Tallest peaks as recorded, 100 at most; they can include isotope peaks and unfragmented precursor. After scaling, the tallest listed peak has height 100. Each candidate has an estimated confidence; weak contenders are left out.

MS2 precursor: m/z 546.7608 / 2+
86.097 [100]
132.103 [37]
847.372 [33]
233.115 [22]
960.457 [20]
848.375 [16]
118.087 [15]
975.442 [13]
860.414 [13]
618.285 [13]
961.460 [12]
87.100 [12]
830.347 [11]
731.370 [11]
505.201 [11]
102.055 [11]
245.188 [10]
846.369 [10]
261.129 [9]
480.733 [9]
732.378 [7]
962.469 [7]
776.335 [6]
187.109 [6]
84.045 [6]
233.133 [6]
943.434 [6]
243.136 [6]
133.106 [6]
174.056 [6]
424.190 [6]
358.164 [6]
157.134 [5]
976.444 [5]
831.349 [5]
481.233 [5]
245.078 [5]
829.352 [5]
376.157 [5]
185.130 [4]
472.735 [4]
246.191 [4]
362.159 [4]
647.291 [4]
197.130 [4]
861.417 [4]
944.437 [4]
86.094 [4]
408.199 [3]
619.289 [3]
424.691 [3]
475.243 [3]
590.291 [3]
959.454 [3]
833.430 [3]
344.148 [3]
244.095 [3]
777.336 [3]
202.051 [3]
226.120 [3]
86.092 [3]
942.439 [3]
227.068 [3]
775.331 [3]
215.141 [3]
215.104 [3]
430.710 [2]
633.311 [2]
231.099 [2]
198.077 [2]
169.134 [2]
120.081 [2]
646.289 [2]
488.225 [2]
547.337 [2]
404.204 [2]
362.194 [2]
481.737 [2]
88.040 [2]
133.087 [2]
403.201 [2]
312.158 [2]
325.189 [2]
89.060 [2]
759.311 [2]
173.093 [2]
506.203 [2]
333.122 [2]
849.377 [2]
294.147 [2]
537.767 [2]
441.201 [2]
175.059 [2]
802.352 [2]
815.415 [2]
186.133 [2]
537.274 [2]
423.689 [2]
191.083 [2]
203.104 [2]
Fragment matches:
m/z 118.087: y1 +V
m/z 233.115: y2 +D
m/z 362.159: y3 +E
m/z 475.243: y4 +L
m/z 261.129: b2 +M[Oxidation]L
m/z 376.157: b3 +D
m/z 505.201: b4 +E
m/z 618.285: b5 +I
m/z 731.370: b6 +L
m/z 860.414: b7 +E
m/z 975.442: b8 +D
m/z 215.104: y2-H2O
m/z 344.148: y3-H2O
m/z 197.130: b2-CH4SO
m/z 312.158: b3-CH4SO
m/z 441.201: b4-CH4SO
m/z 233.133: a2
m/z 590.291: a5
m/z 215.141: int EI-CO
m/z 227.068: int DE-H2O
m/z 243.136: int EI
m/z 245.078: int DE
m/z 358.164: int LDE
m/z 84.045: E-H2O immonium
m/z 86.097: L/I immonium
m/z 88.040: D immonium
m/z 102.055: E immonium
m/z 87.100: L/I immonium 13C
m/z 506.203: b4 13C
m/z 619.289: b5 13C
m/z 732.378: b6 13C
m/z 861.417: b7 13C
m/z 976.444: b8 13C
Suggested sequence: M[Oxidation]LDEILEDV, confident, 99%
Elemental formula: C46H77N9O19S
Calculated monoisotopic mass: 1091.5056 Da
Bonds covered: 7 of 8
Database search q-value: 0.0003
Protein's organism: Homo sapiens
Precursor neutral mass: 1091.507 Da
Order taken from the database: M1-L2

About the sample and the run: The sample originates from Homo sapiens. Sample conditions: run type: fraction series; strain: SK-N-MC expressing HLA-A*02:01; material: cells; health: Ewing sarcoma; treatment: interferon gamma; dose: 100 IU/mL; time: 24 h; extract: HLA class I peptides (bb7.2 immunoprecipitation); fraction: 2. No protease digestion was performed before the peptides were measured. Instrument: Orbitrap Fusion (fragmentation by HCD).